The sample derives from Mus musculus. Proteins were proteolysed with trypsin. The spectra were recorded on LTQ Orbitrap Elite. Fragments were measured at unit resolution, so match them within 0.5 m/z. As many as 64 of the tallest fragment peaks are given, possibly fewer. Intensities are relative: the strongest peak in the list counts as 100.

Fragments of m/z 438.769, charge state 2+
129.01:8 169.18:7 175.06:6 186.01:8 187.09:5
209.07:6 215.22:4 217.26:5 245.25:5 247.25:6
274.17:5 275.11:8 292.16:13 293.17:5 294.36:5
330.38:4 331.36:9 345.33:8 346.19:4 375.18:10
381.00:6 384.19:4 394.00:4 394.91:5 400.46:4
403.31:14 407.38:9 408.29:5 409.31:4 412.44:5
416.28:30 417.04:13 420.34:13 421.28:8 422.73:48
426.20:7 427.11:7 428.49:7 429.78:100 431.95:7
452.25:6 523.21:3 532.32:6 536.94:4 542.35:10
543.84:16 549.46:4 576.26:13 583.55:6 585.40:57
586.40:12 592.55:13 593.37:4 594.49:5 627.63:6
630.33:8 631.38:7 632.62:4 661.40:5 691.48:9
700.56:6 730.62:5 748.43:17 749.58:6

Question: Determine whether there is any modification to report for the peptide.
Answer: Yes: carbamidomethylation on K4.

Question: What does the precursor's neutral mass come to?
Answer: 875.523 Da; that is (m/z − 1.00728) times 2.

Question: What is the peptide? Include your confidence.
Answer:
  ANVK(cam)IFK | 90%

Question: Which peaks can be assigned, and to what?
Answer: 407.38 [y3] | 592.55 [y4] | 691.48 [y5] | 403.31 [y6 2+] | 186.01 [b2] | 583.55 [b5] | 730.62 [b6] | 169.18 [b2-NH3] | 452.25 [b4-H2O] | 429.78 [parent-H2O 2+] | 593.37 [y4 iso1]

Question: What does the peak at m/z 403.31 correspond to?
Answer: m/z 403.31: y6 2+, the last 6 residues (NVKIFK), charge 2+.

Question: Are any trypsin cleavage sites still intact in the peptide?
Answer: Count: 0.